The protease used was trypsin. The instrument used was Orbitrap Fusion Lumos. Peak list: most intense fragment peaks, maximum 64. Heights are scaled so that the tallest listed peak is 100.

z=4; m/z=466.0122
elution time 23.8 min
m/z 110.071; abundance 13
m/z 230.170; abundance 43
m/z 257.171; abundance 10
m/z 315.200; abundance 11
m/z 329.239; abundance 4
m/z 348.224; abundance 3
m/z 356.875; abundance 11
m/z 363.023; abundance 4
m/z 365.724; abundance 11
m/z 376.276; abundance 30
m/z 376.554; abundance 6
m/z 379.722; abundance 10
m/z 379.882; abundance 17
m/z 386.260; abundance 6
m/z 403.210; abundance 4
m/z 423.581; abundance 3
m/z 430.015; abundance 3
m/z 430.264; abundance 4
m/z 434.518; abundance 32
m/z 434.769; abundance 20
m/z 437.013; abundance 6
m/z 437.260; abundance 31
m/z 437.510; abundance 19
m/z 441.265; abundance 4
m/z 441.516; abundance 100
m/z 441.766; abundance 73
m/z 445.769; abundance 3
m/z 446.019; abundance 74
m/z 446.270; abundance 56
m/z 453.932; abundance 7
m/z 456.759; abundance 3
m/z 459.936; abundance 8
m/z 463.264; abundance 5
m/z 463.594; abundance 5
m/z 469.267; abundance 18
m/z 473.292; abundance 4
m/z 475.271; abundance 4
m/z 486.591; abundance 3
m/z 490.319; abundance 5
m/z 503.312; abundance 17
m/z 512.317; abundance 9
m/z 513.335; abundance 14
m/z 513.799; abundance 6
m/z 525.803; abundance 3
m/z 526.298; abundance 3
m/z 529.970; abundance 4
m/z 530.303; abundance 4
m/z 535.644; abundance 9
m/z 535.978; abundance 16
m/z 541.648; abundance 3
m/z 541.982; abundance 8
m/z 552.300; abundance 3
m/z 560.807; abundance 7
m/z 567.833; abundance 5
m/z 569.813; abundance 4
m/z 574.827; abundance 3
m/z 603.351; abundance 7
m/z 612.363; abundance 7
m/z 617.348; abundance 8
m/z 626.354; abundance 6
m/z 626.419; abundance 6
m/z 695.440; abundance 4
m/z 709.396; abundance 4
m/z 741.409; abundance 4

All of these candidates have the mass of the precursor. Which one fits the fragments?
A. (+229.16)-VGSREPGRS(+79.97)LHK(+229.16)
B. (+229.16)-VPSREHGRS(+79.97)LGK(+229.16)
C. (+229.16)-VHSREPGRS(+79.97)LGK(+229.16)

The peptide is (+229.16)-VGSREPGRS(+79.97)LHK(+229.16) (A). b and y ions matched to peaks: 12 for A, 3 for B and 3 for C.

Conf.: 99%
Peak labels:
376.28 y1 +K(+229.16)
513.34 y2 +H
257.17 y2++
626.42 y3 +L
552.30 y7++
329.24 b1 +(+229.16)-V
386.26 b2 +G
473.29 b3 +S
315.20 b4++ +R
379.72 b5++ +E
456.76 b7++ +PG
356.88 b8+++ +R
695.44 y4-H3PO4
348.22 y4-H3PO4++
503.31 y7-H3PO4++
567.83 y8-H3PO4++
612.36 b4-NH3
741.41 b5-NH3
525.80 b8-H2O++
526.30 b8-NH3++
441.52 precursor-H3PO4++++
110.07 immonium H
230.17 tag ion
441.77 precursor-H3PO4++++ isotope